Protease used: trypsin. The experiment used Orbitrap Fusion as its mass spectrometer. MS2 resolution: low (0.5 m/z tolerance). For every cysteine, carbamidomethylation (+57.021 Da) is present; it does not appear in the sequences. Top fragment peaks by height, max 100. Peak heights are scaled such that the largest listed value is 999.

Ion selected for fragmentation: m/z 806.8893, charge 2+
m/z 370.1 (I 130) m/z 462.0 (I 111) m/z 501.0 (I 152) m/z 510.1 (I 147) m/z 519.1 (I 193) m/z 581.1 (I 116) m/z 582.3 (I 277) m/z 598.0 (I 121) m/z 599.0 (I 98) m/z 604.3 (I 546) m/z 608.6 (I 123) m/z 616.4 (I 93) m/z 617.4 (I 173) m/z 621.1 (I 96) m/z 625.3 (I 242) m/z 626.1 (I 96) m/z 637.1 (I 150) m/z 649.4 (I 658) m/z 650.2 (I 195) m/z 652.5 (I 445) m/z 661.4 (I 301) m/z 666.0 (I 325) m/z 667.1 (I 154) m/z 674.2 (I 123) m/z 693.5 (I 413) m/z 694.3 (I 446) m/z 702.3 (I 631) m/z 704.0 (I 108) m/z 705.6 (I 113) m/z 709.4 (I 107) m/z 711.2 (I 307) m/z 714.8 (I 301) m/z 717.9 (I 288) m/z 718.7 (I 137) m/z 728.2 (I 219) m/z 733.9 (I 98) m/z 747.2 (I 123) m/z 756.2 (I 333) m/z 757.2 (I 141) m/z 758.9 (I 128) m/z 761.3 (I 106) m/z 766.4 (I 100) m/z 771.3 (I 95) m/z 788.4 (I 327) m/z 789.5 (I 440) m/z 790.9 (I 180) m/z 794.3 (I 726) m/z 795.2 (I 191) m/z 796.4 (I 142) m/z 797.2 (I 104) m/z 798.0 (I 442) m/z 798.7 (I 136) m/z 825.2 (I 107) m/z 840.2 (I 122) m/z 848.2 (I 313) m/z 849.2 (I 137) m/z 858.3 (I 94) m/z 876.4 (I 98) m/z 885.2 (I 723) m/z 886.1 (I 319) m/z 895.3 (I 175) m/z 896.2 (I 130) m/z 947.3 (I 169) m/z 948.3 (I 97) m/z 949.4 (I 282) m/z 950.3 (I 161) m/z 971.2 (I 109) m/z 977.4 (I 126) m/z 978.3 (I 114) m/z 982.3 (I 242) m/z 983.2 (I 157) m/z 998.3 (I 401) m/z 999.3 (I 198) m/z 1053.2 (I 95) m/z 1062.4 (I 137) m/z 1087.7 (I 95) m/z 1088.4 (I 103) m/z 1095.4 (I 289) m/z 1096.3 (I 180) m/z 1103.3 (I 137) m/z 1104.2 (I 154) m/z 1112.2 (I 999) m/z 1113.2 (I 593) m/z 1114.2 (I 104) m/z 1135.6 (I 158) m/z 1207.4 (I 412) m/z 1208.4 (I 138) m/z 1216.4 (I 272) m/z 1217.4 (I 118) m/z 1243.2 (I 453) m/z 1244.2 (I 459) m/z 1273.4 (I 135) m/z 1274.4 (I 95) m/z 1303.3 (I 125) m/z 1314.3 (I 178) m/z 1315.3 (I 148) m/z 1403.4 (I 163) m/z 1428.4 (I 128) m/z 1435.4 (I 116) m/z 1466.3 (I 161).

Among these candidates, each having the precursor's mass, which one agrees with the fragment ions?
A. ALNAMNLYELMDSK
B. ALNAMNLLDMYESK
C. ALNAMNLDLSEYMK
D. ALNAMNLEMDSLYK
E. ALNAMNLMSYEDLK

Choose D, ALNAMNLEMDSLYK.

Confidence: high
Ions assigned: b4 (370.1) | b5 (501.0) | y4 (510.1) | b6-NH3 (598.0) | y5 (625.3) | y5 M+1 (626.1) | b7-NH3 (711.2) | y12^2 (714.8) | b7 (728.2) | y6 (756.2) | y6 M+1 (757.2) | y13^2 (771.3) | p-H2O^2 (798.0) | b8-NH3 (840.2) | y7 (885.2) | y7 M+1 (886.1) | y8 (998.3) | y8 M+1 (999.3) | b10 (1103.3) | y9 (1112.2) | y9 M+1 (1113.2) | y10 (1243.2) | y11 (1314.3) | y11 M+1 (1315.3) | y12 (1428.4)